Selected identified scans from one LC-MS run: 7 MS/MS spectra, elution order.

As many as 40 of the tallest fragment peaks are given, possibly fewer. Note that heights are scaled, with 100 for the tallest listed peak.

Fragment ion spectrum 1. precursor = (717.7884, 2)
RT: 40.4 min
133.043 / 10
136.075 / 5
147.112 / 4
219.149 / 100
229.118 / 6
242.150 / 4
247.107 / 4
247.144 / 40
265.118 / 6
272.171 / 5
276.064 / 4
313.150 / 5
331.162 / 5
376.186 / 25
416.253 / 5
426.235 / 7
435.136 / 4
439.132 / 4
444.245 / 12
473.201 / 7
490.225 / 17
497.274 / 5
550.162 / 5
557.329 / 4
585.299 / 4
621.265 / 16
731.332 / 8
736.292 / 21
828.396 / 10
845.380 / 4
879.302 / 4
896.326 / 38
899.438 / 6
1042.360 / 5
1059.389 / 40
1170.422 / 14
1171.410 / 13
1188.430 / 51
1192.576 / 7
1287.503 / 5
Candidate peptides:
- FVEYC(cam)DMNNDK, probability 0.99
Calculated monoisotopic mass: 1433.5592 Da | Matched intensity: 79% | Neutral mass: 1433.562 Da
Fragment ions: 147.112 -> y1 +K, 490.225 -> y4 +NND, 621.265 -> y5 +M, 736.292 -> y6 +D, 896.326 -> y7 +C(cam), 1188.430 -> y9 +EY, 1287.503 -> y10 +V, 247.144 -> b2 +FV, 376.186 -> b3 +E, 1059.389 -> b8, 473.201 -> y4-17, 879.302 -> y7-17, 1170.422 -> y9-18, 1171.410 -> y9-17, 1042.360 -> b8-17, 219.149 -> a2, 229.118 -> internal-VE, 276.064 -> internal-C(cam)D, 133.043 -> Imm-C(cam), 136.075 -> Imm-Y

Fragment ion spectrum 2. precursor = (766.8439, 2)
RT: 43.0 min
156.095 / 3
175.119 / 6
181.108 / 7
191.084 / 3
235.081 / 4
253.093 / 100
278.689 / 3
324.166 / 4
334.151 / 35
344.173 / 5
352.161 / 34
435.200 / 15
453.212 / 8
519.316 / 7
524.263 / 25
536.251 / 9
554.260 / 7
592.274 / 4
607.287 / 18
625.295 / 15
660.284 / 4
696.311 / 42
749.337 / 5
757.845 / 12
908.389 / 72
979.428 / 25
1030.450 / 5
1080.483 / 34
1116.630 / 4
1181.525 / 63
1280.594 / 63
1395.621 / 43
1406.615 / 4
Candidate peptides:
- HDVTTAPDGDYWR, probability 0.99
Calculated monoisotopic mass: 1531.6692 Da | Matched intensity: 93% | Neutral mass: 1531.673 Da
Fragment ions: 175.119 -> y1 +R, 524.263 -> y3 +YW, 696.311 -> y5 +GD, 908.389 -> y7 +PD, 979.428 -> y8 +A, 1080.483 -> y9 +T, 1181.525 -> y10 +T, 1280.594 -> y11 +V, 1395.621 -> y12 +D, 253.093 -> b2 +HD, 352.161 -> b3 +V, 453.212 -> b4 +T, 554.260 -> b5 +T, 625.295 -> b6 +A, 344.173 -> y2-17, 235.081 -> b2-18, 334.151 -> b3-18, 435.200 -> b4-18, 536.251 -> b5-18, 607.287 -> b6-18, 324.166 -> a3, 757.845 -> parent-18^2

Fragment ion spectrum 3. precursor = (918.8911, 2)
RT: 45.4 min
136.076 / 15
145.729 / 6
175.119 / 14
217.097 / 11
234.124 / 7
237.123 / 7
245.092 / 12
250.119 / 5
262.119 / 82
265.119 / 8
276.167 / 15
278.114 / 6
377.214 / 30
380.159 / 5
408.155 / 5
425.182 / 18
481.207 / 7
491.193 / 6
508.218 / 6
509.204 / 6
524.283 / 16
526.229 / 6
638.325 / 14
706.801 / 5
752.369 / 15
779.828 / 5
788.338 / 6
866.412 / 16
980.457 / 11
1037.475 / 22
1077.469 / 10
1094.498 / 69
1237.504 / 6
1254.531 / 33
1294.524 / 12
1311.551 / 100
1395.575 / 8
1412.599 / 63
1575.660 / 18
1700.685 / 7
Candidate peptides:
- FNYTGC(cam)GGNNNNFTTR, probability 0.99
Calculated monoisotopic mass: 1835.7645 Da | Matched intensity: 94% | Neutral mass: 1835.768 Da
Fragment ions: 175.119 -> y1 +R, 276.167 -> y2 +T, 377.214 -> y3 +T, 524.283 -> y4 +F, 638.325 -> y5 +N, 752.369 -> y6 +N, 866.412 -> y7 +N, 980.457 -> y8 +N, 1037.475 -> y9 +G, 1094.498 -> y10 +G, 1254.531 -> y11 +C(cam), 1311.551 -> y12 +G, 1412.599 -> y13 +T, 706.801 -> y13^2, 1575.660 -> y14 +Y, 788.338 -> y14^2, 262.119 -> b2 +FN, 425.182 -> b3 +Y, 526.229 -> b4 +T, 1077.469 -> y10-17, 1237.504 -> y11-17, 1294.524 -> y12-17, 1395.575 -> y13-17, 779.828 -> y14-17^2, 245.092 -> b2-17, 408.155 -> b3-17, 508.218 -> b4-18, 509.204 -> b4-17, 234.124 -> a2, 237.123 -> internal-YT-28, 250.119 -> internal-NY-28, 265.119 -> internal-YT, 278.114 -> internal-NY, 136.076 -> Imm-Y

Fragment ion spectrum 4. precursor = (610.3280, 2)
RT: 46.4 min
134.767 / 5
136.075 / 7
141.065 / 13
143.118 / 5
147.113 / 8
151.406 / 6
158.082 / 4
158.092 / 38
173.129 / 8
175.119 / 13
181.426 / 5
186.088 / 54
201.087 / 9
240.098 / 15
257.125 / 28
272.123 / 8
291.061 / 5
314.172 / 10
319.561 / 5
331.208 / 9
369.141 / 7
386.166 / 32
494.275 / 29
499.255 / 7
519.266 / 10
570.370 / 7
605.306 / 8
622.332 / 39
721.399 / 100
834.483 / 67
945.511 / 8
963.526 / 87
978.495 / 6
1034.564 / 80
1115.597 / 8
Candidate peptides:
- NAAEIVQYGVR, probability 0.99
Calculated monoisotopic mass: 1218.6357 Da | Matched intensity: 87% | Neutral mass: 1218.641 Da
Fragment ions: 175.119 -> y1 +R, 331.208 -> y3 +GV, 494.275 -> y4 +Y, 622.332 -> y5 +Q, 721.399 -> y6 +V, 834.483 -> y7 +I, 963.526 -> y8 +E, 1034.564 -> y9 +A, 186.088 -> b2 +NA, 257.125 -> b3 +A, 386.166 -> b4 +E, 499.255 -> b5 +I, 605.306 -> y5-17, 945.511 -> y8-18, 240.098 -> b3-17, 369.141 -> b4-17, 158.092 -> a2, 201.087 -> internal-AE, 272.123 -> internal-AAE, 314.172 -> internal-AEI, 136.075 -> Imm-Y

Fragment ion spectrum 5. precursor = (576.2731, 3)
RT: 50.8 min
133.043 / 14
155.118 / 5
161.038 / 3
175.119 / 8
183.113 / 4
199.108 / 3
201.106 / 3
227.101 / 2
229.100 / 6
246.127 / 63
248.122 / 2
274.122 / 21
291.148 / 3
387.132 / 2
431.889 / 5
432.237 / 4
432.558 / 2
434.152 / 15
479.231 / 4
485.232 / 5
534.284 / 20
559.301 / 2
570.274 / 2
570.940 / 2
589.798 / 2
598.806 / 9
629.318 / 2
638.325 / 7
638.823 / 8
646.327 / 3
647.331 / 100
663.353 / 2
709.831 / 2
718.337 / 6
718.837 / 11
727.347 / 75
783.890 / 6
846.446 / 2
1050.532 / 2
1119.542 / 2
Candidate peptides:
- C(cam)LC(cam)PEGFSLSSTGRR, probability 0.99
Calculated monoisotopic mass: 1725.7927 Da | Matched intensity: 91% | Neutral mass: 1725.797 Da
Fragment ions: 175.119 -> y1 +R, 663.353 -> y6, 432.237 -> y8^2 +SL, 534.284 -> y10^2 +GF, 598.806 -> y11^2 +E, 647.331 -> y12^2 +P, 431.889 -> y12^3, 727.347 -> y13^2 +C(cam), 485.232 -> y13^3, 783.890 -> y14^2 +L, 274.122 -> b2 +C(cam)L, 434.152 -> b3 +C(cam), 646.327 -> y6-17, 846.446 -> y8-17, 1050.532 -> y10-17, 589.798 -> y11-18^2, 638.325 -> y12-18^2, 638.823 -> y12-17^2, 718.337 -> y13-18^2, 718.837 -> y13-17^2, 133.043 -> a1, 246.127 -> a2, 570.274 -> parent-18^3, 199.108 -> internal-PE-28, 227.101 -> internal-PE, 387.132 -> internal-C(cam)PE

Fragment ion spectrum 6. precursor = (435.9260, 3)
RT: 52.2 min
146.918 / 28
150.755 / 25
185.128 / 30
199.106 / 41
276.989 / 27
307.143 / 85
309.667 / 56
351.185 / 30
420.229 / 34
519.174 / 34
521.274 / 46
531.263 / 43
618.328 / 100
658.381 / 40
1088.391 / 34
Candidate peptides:
- IKVVFTPTIC(cam)K, probability 0.90
Calculated monoisotopic mass: 1304.7526 Da | Matched intensity: 60% | Neutral mass: 1304.756 Da
Fragment ions: 307.143 -> y2 +C(cam)K, 420.229 -> y3 +I, 521.274 -> y4 +T, 618.328 -> y5 +P, 309.667 -> y5^2, 351.185 -> y6-18^2, 199.106 -> internal-TP

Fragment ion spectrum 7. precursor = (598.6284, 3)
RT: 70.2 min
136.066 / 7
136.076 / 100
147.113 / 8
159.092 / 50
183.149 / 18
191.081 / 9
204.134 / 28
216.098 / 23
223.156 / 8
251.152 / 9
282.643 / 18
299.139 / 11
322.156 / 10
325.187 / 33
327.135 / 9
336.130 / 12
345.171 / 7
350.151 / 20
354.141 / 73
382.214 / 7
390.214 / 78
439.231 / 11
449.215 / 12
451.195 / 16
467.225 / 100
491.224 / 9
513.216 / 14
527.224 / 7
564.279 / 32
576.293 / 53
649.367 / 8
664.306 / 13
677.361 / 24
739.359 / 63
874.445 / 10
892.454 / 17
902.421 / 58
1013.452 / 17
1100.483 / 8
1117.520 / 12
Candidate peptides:
- TDHIPISQYYWWGK, probability 0.99
Calculated monoisotopic mass: 1792.8573 Da | Matched intensity: 88% | Neutral mass: 1792.863 Da
Fragment ions: 147.113 -> y1 +K, 204.134 -> y2 +G, 390.214 -> y3 +W, 576.293 -> y4 +W, 739.359 -> y5 +Y, 902.421 -> y6 +Y, 1117.520 -> y8 +SQ, 354.141 -> b3 +TDH, 467.225 -> b4 +I, 564.279 -> b5 +P, 282.643 -> b5^2, 677.361 -> b6 +I, 892.454 -> b8 +SQ, 1013.452 -> y7-17, 1100.483 -> y8-17, 336.130 -> b3-18, 449.215 -> b4-18, 874.445 -> b8-18, 439.231 -> a4, 649.367 -> a6, 216.098 -> internal-SQ, 223.156 -> internal-HI-28, 251.152 -> internal-HI, 299.139 -> internal-YY-28, 322.156 -> internal-YW-28, 327.135 -> internal-YY, 350.151 -> internal-YW, 513.216 -> internal-YYW, 136.076 -> Imm-Y, 159.092 -> Imm-W

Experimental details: Organism of origin: Mus musculus. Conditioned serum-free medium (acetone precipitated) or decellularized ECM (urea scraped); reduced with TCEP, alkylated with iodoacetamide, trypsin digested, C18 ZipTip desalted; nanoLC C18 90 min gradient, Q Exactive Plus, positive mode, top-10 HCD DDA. The proteins had been digested by trypsin. Fragmentation was done with HCD.